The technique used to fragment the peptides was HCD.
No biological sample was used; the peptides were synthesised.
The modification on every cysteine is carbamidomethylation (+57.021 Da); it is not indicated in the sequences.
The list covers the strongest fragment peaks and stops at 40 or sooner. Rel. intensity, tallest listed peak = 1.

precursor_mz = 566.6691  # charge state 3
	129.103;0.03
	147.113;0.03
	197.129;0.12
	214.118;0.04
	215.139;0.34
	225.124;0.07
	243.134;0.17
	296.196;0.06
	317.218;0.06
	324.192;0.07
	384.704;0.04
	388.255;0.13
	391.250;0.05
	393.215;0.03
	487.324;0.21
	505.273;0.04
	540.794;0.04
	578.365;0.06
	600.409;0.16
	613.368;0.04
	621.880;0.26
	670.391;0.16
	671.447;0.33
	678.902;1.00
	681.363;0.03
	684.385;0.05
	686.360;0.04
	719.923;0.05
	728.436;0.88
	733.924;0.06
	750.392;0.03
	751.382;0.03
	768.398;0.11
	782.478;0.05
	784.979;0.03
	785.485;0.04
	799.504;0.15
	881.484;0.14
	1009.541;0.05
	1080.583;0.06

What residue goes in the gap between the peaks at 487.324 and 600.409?
The match is leucine or isoleucine (L/I): gap 113.085, residue mass 113.084.

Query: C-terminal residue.
Lysine, written K.

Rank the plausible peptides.
ELVNSRSLQALVAGLK [confident, 99%]

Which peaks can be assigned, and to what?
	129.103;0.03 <y1-H2O>
	147.113;0.03 <y1>
	197.129;0.12 <?>
	214.118;0.04 <VN internal>
	215.139;0.34 <a2>
	225.124;0.07 <b2-H2O>
	243.134;0.17 <b2>
	296.196;0.06 <?>
	317.218;0.06 <y3>
	324.192;0.07 <b3-H2O>
	384.704;0.04 <b7-H2O 2+>
	388.255;0.13 <y4>
	391.250;0.05 <?>
	393.215;0.03 <?>
	487.324;0.21 <y5>
	505.273;0.04 <b9-H2O 2+>
	540.794;0.04 <b10-H2O 2+>
	578.365;0.06 <y11 2+>
	600.409;0.16 <y6>
	613.368;0.04 <y12-NH3 2+>
	621.880;0.26 <y12 2+>
	670.391;0.16 <y13-NH3 2+>
	671.447;0.33 <y7>
	678.902;1.00 <y13 2+>
	681.363;0.03 <b6-H2O>
	684.385;0.05 <?>
	686.360;0.04 <?>
	719.923;0.05 <y14-NH3 2+>
	728.436;0.88 <y14 2+>
	733.924;0.06 <?>
	750.392;0.03 <?>
	751.382;0.03 <?>
	768.398;0.11 <b7-H2O>
	782.478;0.05 <y8-NH3>
	784.979;0.03 <y15 2+>
	785.485;0.04 <y15 2+ iso1>
	799.504;0.15 <y8>
	881.484;0.14 <b8-H2O>
	1009.541;0.05 <b9-H2O>
	1080.583;0.06 <b10-H2O>

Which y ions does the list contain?
y1, y3, y4, y5, y6, y7, y8, y11, y12, y13, y14 and y15.

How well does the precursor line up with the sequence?
theoretical_mz=566.6685; error=+1.1 ppm.

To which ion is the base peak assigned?
m/z: 678.902 | Ion: y13 2+ | Description: the last 13 residues (NSRSLQALVAGLK), charge 2+

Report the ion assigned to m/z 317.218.
m/z 317.218 is labelled y3, which refers to the last 3 residues (GLK), charge 1+.